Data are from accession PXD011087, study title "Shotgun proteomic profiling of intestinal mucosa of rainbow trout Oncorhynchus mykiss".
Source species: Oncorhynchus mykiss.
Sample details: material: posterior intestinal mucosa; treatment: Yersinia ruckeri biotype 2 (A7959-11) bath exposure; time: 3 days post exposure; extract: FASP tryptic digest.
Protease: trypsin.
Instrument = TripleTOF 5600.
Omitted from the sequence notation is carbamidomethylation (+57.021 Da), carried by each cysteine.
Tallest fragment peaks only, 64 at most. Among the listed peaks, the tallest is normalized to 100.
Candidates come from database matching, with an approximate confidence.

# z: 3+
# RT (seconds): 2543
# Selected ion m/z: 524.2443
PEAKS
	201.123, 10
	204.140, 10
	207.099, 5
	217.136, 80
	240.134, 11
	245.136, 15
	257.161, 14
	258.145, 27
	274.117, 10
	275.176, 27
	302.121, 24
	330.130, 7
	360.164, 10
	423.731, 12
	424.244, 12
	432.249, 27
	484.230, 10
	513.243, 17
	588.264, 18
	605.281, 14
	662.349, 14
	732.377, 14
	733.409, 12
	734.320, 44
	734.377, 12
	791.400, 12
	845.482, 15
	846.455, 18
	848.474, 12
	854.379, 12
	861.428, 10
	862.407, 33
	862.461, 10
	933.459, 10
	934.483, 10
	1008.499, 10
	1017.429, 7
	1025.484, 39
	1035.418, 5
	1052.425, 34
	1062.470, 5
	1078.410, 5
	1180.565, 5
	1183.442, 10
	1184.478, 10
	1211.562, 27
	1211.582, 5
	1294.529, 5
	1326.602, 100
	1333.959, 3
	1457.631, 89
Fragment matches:
217.136 → a2
245.136 → b2
257.161 → y2-18
258.145 → y2-17
275.176 → y2
360.164 → b3
513.243 → y8(2+)
588.264 → y5-17
605.281 → y5
734.320 → y6
862.407 → y7
1025.484 → y8
1062.470 → b8-18
1211.562 → y9
1326.602 → y10
1457.631 → y11
Match: IMDWYKENTDQK - 99%
Mods: none
Monoisotopic mass: 1569.7133 Da
Precursor mass error: -1.4 ppm
Share of listed intensity explained: 59%
Bonds covered: 8 of 11
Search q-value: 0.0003
Neutral mass: 1569.711 Da
Order not shown by the fragments: N8-D10, Q11-K12